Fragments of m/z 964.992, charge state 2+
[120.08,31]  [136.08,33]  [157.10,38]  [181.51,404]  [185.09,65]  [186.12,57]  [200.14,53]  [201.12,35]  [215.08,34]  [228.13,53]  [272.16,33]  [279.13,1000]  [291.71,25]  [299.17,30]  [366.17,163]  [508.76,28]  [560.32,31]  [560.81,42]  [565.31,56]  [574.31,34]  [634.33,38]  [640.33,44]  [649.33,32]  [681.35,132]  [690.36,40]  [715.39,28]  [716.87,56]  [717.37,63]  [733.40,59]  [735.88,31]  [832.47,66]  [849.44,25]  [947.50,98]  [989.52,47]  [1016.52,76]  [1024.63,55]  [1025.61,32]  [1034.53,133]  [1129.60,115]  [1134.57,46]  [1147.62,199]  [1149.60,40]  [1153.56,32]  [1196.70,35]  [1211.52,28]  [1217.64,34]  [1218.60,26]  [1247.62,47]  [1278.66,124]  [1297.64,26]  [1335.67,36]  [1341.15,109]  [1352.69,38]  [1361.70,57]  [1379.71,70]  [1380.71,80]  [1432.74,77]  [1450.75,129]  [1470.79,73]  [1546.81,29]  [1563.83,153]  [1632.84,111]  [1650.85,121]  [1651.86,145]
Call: NIAPHTVVDSIMTALSPY
Estimated confidence: high
Lower-ranked matches: none
Modifications: none
Share of listed intensity explained: 73%
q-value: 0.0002
Measured neutral mass: 1927.969 Da
Order not shown by the fragments: N1-I2, P4-T6, P17-Y18
Assignments:
  279.13 y2
  366.17 y3
  228.13 b2
  299.17 b3
  634.33 b6
  733.40 b7
  832.47 b8
  947.50 b9
  1034.53 b10
  1147.62 b11
  574.31 b11++
  1278.66 b12
  1379.71 b13
  690.36 b13++
  1450.75 b14
  1563.83 b15
  1650.85 b16
  715.39 b7-H2O
  1016.52 b10-H2O
  508.76 b10-H2O++
  1129.60 b11-H2O
  565.31 b11-H2O++
  1361.70 b13-H2O
  681.35 b13-H2O++
  1432.74 b14-H2O
  716.87 b14-H2O++
  717.37 b14-NH3++
  1546.81 b15-NH3
  1632.84 b16-H2O
  200.14 a2
  157.10 SP-CO internal
  185.09 SP internal
  201.12 TV internal
  272.16 ALS internal
  649.33 PHTVVD internal
  136.08 imm. Y
  1380.71 b13 13C
  1651.86 b16 13C

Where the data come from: Derived from Homo sapiens. Conditions of this sample: strain: HEK293T; material: cells; genotype: overexpression of FLAG-tagged LARS; extract: anti-FLAG affinity purification, in-gel digest of LARS band. The protease here was trypsin. The measurements were made on Orbitrap Eclipse.